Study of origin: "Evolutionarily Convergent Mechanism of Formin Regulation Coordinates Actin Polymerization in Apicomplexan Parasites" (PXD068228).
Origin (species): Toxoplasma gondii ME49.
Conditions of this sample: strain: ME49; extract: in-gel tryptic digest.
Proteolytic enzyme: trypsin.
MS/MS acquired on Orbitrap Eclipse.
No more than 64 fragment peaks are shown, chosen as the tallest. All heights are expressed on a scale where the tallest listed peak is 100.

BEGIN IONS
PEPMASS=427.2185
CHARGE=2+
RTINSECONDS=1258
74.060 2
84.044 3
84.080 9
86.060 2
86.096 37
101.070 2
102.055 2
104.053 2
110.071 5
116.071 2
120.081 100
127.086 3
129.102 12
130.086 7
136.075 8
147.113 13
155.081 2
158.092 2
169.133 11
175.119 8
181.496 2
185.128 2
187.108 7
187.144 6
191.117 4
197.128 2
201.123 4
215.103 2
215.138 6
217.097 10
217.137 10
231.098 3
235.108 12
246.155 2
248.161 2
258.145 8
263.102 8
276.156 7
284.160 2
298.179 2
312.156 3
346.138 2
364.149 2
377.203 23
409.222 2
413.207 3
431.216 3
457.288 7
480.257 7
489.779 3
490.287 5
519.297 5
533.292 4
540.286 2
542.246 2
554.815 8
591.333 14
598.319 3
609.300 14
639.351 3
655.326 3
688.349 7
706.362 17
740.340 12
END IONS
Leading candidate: FDTITEK [confident, 99%]
Modifications: none; Calculated monoisotopic mass: 852.4229 Da; Error: -0.5 ppm; Explained intensity: 64%; From protein: Eukaryotic translation initiation factor, putative (TGME49_257350, A0A125YZL1); Protein's organism: Toxoplasma gondii; Residues whose order the peaks leave open: none
Assignments: y1 (147.113); y2 (276.156); y3 (377.203); y4 (490.287); y5 (591.333); y6 (706.362); b2 (263.102); b3 (364.149); y1-H2O (129.102); y1-NH3 (130.086); y2-H2O (258.145); y6-H2O (688.349); b3-H2O (346.138); a2 (235.108); int(TI-CO) (187.144); int(TI-H2O) (197.128); int(TI) (215.138); int(TE) (231.098); int(DTIT) (431.216); immonium T (74.060); immonium E-H2O (84.044); immonium K-NH3 (84.080); immonium L/I (86.096); immonium E (102.055); immonium F (120.081)